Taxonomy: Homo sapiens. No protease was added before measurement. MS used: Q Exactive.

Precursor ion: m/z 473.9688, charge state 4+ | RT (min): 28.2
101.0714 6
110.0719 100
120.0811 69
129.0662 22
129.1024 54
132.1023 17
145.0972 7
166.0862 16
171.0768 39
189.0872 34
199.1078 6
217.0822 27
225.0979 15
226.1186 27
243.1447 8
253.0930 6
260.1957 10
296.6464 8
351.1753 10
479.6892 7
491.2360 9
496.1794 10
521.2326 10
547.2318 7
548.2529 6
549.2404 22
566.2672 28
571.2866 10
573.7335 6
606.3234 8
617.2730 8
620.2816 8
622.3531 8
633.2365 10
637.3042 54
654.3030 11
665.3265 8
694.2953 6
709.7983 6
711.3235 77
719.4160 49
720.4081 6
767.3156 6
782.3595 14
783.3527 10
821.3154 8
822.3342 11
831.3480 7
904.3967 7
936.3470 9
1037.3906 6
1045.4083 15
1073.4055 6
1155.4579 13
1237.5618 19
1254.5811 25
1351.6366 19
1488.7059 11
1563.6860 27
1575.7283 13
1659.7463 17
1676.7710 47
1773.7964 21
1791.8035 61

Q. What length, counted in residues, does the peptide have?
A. 16 residues long.

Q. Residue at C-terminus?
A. L/I (leucine or isoleucine).

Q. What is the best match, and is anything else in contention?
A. TDTSHHDQDHPTFNKI - 99%

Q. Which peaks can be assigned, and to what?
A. imm(Q) (101.0714), imm(H) (110.0719), imm(F) (120.0811), y1 (132.1023), a2 (189.0872), int(PT) (199.1078), b2 (217.0822), int(SH) (225.0979), int(NK) (243.1447), int(HD) (253.0930), y2 (260.1957), int(HDQD) (496.1794), y5 (622.3531), y6 (719.4160), b9 (1037.3906), y11 (1351.6366), y12 (1488.7059), y13 (1575.7283), y14-NH3 (1659.7463), y14 (1676.7710), y15-H2O (1773.7964), y15 (1791.8035)

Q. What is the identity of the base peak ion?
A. That's imm(H) at m/z 110.0719, in other words the immonium ion of histidine.